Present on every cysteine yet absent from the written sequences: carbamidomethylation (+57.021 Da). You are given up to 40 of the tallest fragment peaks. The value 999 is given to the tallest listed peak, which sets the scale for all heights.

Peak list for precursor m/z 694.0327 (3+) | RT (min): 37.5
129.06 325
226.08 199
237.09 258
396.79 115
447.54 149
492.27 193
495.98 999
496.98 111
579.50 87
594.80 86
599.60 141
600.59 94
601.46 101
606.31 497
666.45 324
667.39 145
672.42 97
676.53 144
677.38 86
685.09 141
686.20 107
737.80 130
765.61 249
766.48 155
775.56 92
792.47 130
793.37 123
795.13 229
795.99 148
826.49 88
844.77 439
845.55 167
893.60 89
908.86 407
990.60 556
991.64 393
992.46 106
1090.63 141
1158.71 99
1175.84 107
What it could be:
* TYKVDANIGQPQVAYREK: 99%
Modifications: none | Molecular formula: C92H146N26O29 | Calculated mass: 2079.0749 Da | Matched intensity: 73% | Bonds covered: 9 of 17 | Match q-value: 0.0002 | Taxon: Methylorubrum extorquens | Residues the ladder does not order: T1-Y2, A6-N7, I8-Q10, A14-K18
Peak assignments:
129.06 325 y1-H2O
226.08 199 none
237.09 258 a2
396.79 115 b7++
447.54 149 y7++
492.27 193 b4 or y13+++
495.98 999 y8++
496.98 111 none
579.50 87 none
594.80 86 b11++
599.60 141 none
600.59 94 none
601.46 101 none
606.31 497 y16+++
666.45 324 y5
667.39 145 y5 isotope
672.42 97 none
676.53 144 none
677.38 86 none
685.09 141 none
686.20 107 none
737.80 130 y13++
765.61 249 y6
766.48 155 y6 isotope
775.56 92 none
792.47 130 b7
793.37 123 none
795.13 229 y14++
795.99 148 none
826.49 88 none
844.77 439 y15++
845.55 167 none
893.60 89 y7
908.86 407 y16++
990.60 556 y8
991.64 393 y8 isotope
992.46 106 none
1090.63 141 b10
1158.71 99 none
1175.84 107 none

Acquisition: Organism of origin: Methylorubrum extorquens PA1. Experimental condition: strain: PA1; material: bacterial cells. Protease for the digest: trypsin. The instrument in this experiment was Orbitrap Fusion; ions were fragmented by HCD. The fragment scans are low resolution (about ±0.5 m/z).